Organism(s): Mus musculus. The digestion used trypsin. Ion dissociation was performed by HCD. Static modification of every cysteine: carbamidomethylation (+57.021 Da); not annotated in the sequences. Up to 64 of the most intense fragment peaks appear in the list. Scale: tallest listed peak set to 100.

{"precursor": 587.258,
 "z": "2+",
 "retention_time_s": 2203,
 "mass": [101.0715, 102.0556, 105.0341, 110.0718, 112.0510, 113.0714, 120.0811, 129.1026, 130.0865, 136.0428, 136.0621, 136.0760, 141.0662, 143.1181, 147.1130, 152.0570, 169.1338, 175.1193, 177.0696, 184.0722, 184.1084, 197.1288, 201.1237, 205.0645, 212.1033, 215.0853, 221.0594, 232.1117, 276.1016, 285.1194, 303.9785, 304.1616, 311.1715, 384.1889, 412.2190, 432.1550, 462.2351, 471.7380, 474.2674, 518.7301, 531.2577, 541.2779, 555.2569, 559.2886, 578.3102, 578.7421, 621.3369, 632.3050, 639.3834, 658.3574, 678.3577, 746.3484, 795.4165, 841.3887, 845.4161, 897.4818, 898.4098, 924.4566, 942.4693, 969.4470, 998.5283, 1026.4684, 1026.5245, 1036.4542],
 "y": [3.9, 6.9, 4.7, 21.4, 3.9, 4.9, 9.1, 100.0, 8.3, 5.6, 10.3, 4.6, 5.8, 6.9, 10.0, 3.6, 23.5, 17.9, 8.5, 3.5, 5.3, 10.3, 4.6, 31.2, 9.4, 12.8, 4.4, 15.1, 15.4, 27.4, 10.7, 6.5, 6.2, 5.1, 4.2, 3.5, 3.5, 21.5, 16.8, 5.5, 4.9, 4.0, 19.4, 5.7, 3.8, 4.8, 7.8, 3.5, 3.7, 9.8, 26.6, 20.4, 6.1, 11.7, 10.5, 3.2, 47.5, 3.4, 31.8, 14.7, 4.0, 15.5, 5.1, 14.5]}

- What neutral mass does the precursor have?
  The value is 1172.501 Da, the product of (m/z − 1.00728) and 2.

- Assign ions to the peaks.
  y1 +R at 175.1193, y2 +E at 304.1616, y4 +GL at 474.2674, y5 +F at 621.3369, y5^2+ at 311.1715, y6 +G at 678.3577, y7 +M(diox) at 841.3887, y8 +G at 898.4098, y9 +A at 969.4470, y10 +G at 1026.4684, b2 +M(ox)G at 205.0645, b3 +A at 276.1016, b2-CH4SO at 141.0662, b3-CH4SO at 212.1033, b5-CH4SO at 432.1550, a2 at 177.0696, p-CH4SO^2+ at 555.2569, p-NH3^2+ at 578.7421, immonium E at 102.0556, immonium F at 120.0811

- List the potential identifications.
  {"M(ox)GAGM(diox)GFGLER": "90%"}